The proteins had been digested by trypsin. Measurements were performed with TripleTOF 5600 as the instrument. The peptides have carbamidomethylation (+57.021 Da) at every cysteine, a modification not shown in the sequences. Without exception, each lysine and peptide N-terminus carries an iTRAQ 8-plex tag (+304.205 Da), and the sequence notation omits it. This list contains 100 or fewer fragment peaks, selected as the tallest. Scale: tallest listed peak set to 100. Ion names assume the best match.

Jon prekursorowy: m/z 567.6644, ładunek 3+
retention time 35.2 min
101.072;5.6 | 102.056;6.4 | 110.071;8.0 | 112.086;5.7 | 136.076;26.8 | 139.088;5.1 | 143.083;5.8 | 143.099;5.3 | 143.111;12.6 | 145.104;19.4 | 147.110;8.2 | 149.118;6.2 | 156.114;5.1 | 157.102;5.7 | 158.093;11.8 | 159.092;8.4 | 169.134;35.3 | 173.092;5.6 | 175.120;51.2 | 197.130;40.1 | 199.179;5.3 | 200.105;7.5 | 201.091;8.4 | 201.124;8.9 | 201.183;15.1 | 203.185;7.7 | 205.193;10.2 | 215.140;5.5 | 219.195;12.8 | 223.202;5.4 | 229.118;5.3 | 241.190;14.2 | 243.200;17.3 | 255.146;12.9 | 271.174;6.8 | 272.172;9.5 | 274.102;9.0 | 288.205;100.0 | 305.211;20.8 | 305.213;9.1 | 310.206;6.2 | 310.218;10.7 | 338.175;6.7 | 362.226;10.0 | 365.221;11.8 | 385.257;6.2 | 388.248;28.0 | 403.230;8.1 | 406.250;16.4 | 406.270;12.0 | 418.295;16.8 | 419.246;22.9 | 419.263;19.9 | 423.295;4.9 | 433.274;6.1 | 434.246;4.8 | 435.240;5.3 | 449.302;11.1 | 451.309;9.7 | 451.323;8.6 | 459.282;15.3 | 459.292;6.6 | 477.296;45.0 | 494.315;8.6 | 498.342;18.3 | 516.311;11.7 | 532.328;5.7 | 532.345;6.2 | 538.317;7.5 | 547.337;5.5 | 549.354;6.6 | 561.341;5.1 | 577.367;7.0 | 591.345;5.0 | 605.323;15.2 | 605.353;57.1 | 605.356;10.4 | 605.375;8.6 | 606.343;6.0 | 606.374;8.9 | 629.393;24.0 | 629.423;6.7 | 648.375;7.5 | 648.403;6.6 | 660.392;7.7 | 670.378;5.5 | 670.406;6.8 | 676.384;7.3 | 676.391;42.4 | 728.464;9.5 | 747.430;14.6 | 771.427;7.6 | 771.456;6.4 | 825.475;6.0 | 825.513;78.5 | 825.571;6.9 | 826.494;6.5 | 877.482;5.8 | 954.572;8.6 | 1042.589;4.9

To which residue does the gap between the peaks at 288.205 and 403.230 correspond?
They sit 115.025 apart, and that matches aspartate (D) (residue mass 115.027).

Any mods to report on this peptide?
No modifications to list.

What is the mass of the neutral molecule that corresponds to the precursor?
Subtract 1.00728 from the m/z and multiply the result by 3: 1699.971 Da.

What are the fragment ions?
288.205 [y2] | 825.513 [y7] | 175.120 [y1] | 477.296 [b2] | 676.391 [b4] | 629.393 [y5] | 459.282 [b2-H2O] | 747.430 [b5] | 158.093 [y1-NH3] | 516.311 [y4] | 449.302 [a2] | 605.356 [b3] | 728.464 [y6] | 305.213 [cleaved tag] | 954.572 [y8] | 403.230 [y3] | 648.375 [y12^2] | 577.367 [a3] | 271.174 [y2-NH3] | 648.403 [a4] | 102.056 [immonium E] | 112.086 [immonium R-NH3] | 101.072 [immonium Q] | 423.295 [int. PVIL]

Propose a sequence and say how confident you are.
1. TAQAAEPVILDLR, probability 99%